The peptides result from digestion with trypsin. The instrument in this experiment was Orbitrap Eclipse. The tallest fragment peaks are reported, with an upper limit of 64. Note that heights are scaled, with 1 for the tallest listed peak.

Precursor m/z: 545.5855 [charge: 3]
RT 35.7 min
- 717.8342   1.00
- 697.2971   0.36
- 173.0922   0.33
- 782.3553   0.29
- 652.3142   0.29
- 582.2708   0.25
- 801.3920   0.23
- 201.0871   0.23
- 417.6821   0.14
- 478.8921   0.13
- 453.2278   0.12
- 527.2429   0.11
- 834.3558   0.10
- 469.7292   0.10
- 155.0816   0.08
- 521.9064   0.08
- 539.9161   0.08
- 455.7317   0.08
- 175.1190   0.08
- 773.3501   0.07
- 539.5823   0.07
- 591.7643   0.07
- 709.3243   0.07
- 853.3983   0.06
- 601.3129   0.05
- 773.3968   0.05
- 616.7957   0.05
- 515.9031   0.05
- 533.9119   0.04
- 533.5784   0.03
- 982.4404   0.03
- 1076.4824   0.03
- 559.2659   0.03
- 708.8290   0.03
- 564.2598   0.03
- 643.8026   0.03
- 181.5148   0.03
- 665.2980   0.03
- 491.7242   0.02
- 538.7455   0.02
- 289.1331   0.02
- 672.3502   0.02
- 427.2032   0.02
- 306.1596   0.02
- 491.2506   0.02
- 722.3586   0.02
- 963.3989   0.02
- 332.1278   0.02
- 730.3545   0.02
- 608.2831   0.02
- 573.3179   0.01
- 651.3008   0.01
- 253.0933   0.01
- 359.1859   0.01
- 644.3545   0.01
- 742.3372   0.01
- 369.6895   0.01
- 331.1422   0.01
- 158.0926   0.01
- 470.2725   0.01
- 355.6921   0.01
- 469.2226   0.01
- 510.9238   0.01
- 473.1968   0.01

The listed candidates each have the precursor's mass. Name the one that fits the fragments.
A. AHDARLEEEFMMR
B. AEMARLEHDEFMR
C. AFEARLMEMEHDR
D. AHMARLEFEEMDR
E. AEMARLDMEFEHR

AEMARLEHDEFMR, labeled B.

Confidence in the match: near certain, 99%
Peak identities:
175.12 → y1
306.16 → y2
453.23 → y3
582.27 → y4
697.30 → y5
834.36 → y6
417.68 → y6 2+
963.40 → y7
1076.48 → y8
538.75 → y8 2+
616.80 → y9 2+
652.31 → y10 2+
717.83 → y11 2+
478.89 → y11 3+
782.36 → y12 2+
521.91 → y12 3+
201.09 → b2
332.13 → b3
559.27 → b5
672.35 → b6
801.39 → b7
469.73 → b8 2+
527.24 → b9 2+
591.76 → b10 2+
665.30 → b11 2+
158.09 → y1-NH3
289.13 → y2-NH3
564.26 → y4-H2O
473.20 → y7-H2O 2+
608.28 → y9-NH3 2+
643.80 → y10-NH3 2+
708.83 → y11-H2O 2+
709.32 → y11-NH3 2+
773.35 → y12-H2O 2+
173.09 → a2
644.35 → a6
773.40 → a7
539.58 → p-H2O 3+
253.09 → internal HD
359.19 → internal MAR
470.27 → internal ARLE
539.92 → p-H2O 3+ iso1